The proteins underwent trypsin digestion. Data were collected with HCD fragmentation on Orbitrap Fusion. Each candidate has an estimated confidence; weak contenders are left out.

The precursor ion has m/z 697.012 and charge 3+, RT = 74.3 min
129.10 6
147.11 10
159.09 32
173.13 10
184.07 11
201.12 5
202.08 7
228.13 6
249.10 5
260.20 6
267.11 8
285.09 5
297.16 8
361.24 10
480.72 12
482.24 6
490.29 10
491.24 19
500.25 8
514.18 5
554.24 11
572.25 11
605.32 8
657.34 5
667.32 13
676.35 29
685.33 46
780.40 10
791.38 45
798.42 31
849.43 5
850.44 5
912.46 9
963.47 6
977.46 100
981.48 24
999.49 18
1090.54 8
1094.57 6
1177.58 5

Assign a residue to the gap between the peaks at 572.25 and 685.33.
Subtraction gives 113.08, which matches the residue mass of leucine or isoleucine (L/I) (113.08).

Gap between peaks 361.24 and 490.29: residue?
With a residue mass of 129.04, glutamate (E) matches the gap of 129.05.

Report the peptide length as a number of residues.
18 residues in total.

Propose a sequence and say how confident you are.
EHGTFLLNSIWDADETIK
Chance of being right: 99%
Also possible: nothing close

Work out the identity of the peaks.
129.10 y1-18; 147.11 y1; 159.09 W immonium; 173.13 internal-SI-28; 184.07 internal-NS-18; 201.12 internal-SI; 202.08 internal-NS; 228.13 internal-LN; 249.10 b2-18; 260.20 y2; 267.11 b2; 361.24 y3; 480.72 y8-17(2+); 490.29 y4; 491.24 b9-18(2+); 500.25 b9(2+); 554.24 b5-18; 572.25 b5; 605.32 y5; 657.34 a6; 667.32 b6-18; 676.35 y6; 685.33 b6; 780.40 b7-18; 791.38 y7; 798.42 b7; 912.46 b8; 977.46 y8; 981.48 b9-18; 999.49 b9; 1090.54 y9; 1094.57 b10-18; 1177.58 y10